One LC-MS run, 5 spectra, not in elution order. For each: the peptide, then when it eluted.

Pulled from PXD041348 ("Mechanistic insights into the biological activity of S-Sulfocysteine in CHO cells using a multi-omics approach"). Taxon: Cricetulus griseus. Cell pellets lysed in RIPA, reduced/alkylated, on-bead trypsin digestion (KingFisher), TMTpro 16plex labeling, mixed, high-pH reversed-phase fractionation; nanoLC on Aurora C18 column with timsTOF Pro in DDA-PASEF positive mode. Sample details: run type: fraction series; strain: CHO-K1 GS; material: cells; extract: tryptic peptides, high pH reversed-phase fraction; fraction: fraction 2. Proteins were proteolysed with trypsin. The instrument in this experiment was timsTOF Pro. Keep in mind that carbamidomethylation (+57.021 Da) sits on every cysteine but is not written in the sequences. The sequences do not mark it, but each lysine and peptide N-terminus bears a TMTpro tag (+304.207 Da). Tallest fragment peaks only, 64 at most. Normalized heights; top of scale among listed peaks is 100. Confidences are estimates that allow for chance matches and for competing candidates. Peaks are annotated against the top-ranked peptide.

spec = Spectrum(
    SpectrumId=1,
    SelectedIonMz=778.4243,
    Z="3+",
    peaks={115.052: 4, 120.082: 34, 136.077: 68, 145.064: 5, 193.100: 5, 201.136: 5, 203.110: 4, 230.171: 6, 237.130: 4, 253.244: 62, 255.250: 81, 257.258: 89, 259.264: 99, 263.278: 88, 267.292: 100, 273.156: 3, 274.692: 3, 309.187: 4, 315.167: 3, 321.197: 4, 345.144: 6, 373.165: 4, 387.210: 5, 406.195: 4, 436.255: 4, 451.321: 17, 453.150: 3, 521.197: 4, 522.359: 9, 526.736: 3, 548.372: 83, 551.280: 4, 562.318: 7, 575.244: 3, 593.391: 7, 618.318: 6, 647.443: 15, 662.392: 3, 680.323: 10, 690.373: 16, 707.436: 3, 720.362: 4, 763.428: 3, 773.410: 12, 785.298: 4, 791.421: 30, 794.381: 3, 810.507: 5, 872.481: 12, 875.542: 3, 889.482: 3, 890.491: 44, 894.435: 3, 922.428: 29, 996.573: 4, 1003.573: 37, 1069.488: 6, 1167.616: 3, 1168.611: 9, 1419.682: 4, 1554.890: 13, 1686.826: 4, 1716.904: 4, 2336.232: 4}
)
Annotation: 451.321 [y1+]; 548.372 [y2+]; 274.692 [y2++]; 647.443 [y3+]; 810.507 [y4+]; 562.318 [b2+]; 690.373 [b4+]; 791.421 [b5+]; 890.491 [b6+]; 1003.573 [b7+]; 1686.826 [b13+]; 773.410 [b5-H2O+]; 872.481 [b6-H2O+]; 763.428 [a5+]; 136.077 [imm. Y]
Leading candidate: EQGATVLYGGDQYVPK - 99%
Elution time: 107.9 minutes

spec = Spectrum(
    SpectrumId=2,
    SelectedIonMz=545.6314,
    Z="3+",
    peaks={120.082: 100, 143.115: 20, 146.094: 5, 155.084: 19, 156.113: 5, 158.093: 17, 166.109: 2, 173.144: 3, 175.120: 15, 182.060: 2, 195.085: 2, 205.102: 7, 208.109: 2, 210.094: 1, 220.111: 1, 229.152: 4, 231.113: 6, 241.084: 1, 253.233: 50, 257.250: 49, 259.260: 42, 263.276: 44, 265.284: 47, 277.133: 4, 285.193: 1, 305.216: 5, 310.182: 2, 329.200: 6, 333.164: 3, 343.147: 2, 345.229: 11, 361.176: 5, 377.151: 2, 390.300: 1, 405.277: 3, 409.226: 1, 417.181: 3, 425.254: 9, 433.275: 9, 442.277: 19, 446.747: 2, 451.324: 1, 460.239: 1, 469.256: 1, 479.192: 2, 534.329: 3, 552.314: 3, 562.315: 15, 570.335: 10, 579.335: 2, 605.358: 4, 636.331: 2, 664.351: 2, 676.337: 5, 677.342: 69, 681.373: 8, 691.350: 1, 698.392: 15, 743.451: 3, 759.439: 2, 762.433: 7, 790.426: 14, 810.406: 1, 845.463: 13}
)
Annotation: 175.120 [y1+]; 442.277 [y4+]; 570.335 [y5+]; 698.392 [y6+]; 845.463 [y7+]; 433.275 [b1+]; 562.315 [b2+]; 677.342 [b3+]; 790.426 [b4+]; 158.093 [y1-NH3+]; 425.254 [y4-NH3+]; 681.373 [y6-NH3+]; 405.277 [a1+]; 762.433 [a4+]; 120.082 [imm. F]; 305.216 [tag ion]
Leading candidate: QEDLFQQPGLR - 99%
Elution time: 97.4 minutes

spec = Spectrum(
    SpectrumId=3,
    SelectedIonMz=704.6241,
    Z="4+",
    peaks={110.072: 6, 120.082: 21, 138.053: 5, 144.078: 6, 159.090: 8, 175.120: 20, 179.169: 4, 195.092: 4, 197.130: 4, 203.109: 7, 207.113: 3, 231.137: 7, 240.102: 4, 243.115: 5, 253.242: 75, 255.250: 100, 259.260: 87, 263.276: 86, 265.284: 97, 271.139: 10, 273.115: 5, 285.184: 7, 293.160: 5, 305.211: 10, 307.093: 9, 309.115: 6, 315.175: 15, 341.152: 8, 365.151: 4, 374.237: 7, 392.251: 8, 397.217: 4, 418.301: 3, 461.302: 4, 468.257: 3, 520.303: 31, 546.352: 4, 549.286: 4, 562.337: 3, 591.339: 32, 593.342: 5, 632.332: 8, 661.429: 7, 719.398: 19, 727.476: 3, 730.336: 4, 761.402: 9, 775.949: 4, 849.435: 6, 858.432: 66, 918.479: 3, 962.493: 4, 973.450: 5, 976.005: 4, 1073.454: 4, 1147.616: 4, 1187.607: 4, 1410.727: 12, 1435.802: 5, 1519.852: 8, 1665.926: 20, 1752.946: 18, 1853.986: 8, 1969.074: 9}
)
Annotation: 175.120 [y1+]; 632.332 [y5+]; 858.432 [y7+]; 973.450 [y8+]; 1665.926 [y11+]; 1752.946 [y12+]; 1853.986 [y13+]; 392.251 [b1+]; 520.303 [b2+]; 591.339 [b3+]; 719.398 [b4+]; 962.493 [b6+]; 1410.727 [b10+]; 918.479 [y13-H2O++]; 976.005 [y14-NH3++]; 1147.616 [b15-H2O++]; 120.082 [imm. F]
Leading candidate: SQAQENTSFLKDPEQIESR - 99%
Elution time: 97.4 minutes

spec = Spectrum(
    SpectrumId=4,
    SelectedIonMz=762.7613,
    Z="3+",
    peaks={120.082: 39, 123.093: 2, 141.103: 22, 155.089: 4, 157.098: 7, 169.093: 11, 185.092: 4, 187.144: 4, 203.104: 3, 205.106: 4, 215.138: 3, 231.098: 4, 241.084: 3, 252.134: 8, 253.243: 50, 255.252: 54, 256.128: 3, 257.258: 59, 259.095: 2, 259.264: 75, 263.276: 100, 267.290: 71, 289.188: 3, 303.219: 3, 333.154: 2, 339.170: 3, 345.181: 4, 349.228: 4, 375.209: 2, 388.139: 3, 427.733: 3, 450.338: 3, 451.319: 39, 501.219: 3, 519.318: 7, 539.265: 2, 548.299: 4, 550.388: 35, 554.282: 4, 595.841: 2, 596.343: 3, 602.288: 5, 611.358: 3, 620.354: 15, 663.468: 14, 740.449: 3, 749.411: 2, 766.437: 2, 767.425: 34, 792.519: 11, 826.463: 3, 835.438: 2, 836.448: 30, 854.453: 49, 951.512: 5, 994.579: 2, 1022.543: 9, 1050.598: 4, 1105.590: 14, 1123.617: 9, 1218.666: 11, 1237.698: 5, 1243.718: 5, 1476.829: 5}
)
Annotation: 451.319 [y1+]; 550.388 [y2+]; 663.468 [y3+]; 792.519 [y4+]; 1050.598 [y6+]; 519.318 [b2+]; 620.354 [b3+]; 767.425 [b4+]; 854.453 [b5+]; 951.512 [b6+]; 1022.543 [b7+]; 1123.617 [b8+]; 749.411 [b4-H2O+]; 836.448 [b5-H2O+]; 1105.590 [b8-H2O+]; 1218.666 [b9-H2O+]; 826.463 [a5+]; 256.128 [internal SPA]; 501.219 [internal IEEE]; 120.082 [imm. F]
Leading candidate: DVTFSPATIEEELVK - 99%
Elution time: 158.7 minutes

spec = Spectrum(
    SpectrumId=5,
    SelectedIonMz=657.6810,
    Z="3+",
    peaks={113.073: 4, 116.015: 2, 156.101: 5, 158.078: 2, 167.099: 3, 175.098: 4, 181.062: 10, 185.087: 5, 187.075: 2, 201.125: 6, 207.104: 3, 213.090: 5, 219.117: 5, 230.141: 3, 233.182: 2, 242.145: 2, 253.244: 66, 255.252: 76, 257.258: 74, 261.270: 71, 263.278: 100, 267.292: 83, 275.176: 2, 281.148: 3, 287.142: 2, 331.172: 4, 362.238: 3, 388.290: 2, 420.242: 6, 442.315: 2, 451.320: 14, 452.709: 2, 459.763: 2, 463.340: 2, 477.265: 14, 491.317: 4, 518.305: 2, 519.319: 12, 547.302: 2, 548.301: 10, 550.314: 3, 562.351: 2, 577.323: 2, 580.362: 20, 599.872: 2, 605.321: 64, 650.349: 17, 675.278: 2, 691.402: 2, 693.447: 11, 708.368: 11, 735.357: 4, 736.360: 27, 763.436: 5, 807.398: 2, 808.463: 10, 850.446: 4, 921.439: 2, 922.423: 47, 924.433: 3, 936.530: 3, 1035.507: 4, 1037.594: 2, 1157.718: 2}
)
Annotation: 451.320 [y1+]; 580.362 [y2+]; 693.447 [y3+]; 936.530 [y5+]; 362.238 [b1+]; 477.265 [b2+]; 548.301 [b3+]; 605.321 [b4+]; 736.360 [b5+]; 807.398 [b6+]; 922.423 [b7+]; 1035.507 [b8+]; 562.351 [y2-H2O+]; 459.763 [y5-H2O++]; 577.323 [a4+]; 708.368 [a5+]
Leading candidate: GDAGMADIQDLEK - 99%
Elution time: 110.0 minutes